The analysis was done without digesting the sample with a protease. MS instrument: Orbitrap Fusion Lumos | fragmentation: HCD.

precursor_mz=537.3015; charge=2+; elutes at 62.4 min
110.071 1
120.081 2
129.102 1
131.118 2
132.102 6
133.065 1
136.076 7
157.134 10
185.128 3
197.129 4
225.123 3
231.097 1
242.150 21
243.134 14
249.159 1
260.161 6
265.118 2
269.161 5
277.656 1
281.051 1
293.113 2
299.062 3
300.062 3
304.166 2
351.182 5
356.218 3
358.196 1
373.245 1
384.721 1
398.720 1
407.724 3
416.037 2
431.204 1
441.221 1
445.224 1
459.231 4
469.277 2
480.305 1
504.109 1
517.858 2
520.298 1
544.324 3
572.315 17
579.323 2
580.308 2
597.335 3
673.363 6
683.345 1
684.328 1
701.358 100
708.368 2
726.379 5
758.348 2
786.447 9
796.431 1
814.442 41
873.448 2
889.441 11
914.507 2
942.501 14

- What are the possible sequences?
  1. RQSSLELQL - 0.99

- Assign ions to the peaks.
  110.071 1 ?
120.081 2 ?
129.102 1 ?
131.118 2 ?
132.102 6 y(1)+
133.065 1 ?
136.076 7 ?
157.134 10 ?
185.128 3 ?
197.129 4 ?
225.123 3 ?
231.097 1 ?
242.150 21 y(2)-H2O+
243.134 14 y(2)-NH3+
249.159 1 ?
260.161 6 y(2)+
265.118 2 ?
269.161 5 ?
277.656 1 b(5)-H2O++
281.051 1 ?
293.113 2 ?
299.062 3 ?
300.062 3 ?
304.166 2 ?
351.182 5 b(6)++
356.218 3 y(3)-NH3+
358.196 1 ?
373.245 1 y(3)+
384.721 1 ?
398.720 1 b(7)-H2O++
407.724 3 b(7)++
416.037 2 ?
431.204 1 ?
441.221 1 b(4)-H2O+
445.224 1 ?
459.231 4 b(4)+
469.277 2 ?
480.305 1 ?
504.109 1 ?
517.858 2 ?
520.298 1 ?
544.324 3 a(5)+
572.315 17 b(5)+
579.323 2 ?
580.308 2 ?
597.335 3 ?
673.363 6 a(6)+
683.345 1 b(6)-H2O+
684.328 1 b(6)-NH3+
701.358 100 b(6)+
708.368 2 ?
726.379 5 ?
758.348 2 ?
786.447 9 a(7)+
796.431 1 b(7)-H2O+
814.442 41 b(7)+
873.448 2 ?
889.441 11 ?
914.507 2 a(8)+
942.501 14 b(8)+
Further peaks fit a co-eluting peptide: ALYEQSLHI, 2+, precursor 537.28. Ions: b(2)+ 185.128, y(2)+ 269.161, y(4)+ 469.277, y(5)+ 597.335, y(6)+ 726.379, y(7)+ 889.441